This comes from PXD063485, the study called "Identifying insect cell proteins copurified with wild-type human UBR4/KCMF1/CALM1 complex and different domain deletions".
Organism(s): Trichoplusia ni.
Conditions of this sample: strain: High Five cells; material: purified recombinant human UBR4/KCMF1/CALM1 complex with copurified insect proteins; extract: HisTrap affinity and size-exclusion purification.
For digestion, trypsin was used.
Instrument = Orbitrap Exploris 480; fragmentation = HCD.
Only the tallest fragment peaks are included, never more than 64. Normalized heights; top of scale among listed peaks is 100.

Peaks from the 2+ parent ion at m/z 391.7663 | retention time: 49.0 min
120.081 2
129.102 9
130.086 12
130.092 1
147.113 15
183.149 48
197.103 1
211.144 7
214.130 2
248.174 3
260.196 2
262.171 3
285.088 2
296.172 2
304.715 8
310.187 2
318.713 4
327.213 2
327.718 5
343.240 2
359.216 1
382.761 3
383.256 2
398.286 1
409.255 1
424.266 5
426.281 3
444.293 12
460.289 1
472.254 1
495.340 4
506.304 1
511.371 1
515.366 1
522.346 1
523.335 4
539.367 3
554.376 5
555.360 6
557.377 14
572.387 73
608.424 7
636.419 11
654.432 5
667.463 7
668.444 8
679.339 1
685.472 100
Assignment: PLGRVLK
Confidence: 99%
PTMs: none
Elemental formula: C36H67N11O8
Theoretical neutral mass: 781.5174 Da
Error: +0.8 ppm
Matched intensity: 80%
Cleavages seen: 6 of 6
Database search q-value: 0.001
Protein: HECT-type E3 ubiquitin transferase (LOC113492745, A0A7E5VD20)
Taxon: Trichoplusia ni
Neutral mass: 781.518 Da
Cleavage: one end was not made by the enzyme
Residues whose order the peaks leave open: none
Fragment assignments: 147.113: y1, 260.196: y2, 515.366: y4, 572.387: y5, 685.472: y6, 343.240: y6++, 211.144: b2, 424.266: b4, 523.335: b5, 262.171: b5++, 636.419: b6, 318.713: b6++, 129.102: y1-H2O, 130.086: y1-NH3, 555.360: y5-NH3, 668.444: y6-NH3, 506.304: b5-NH3, 183.149: a2, 495.340: a5, 608.424: a6, 382.761: p-H2O++, 383.256: p-NH3++, 214.130: internal GR, 327.213: internal LGR, 426.281: internal LGRV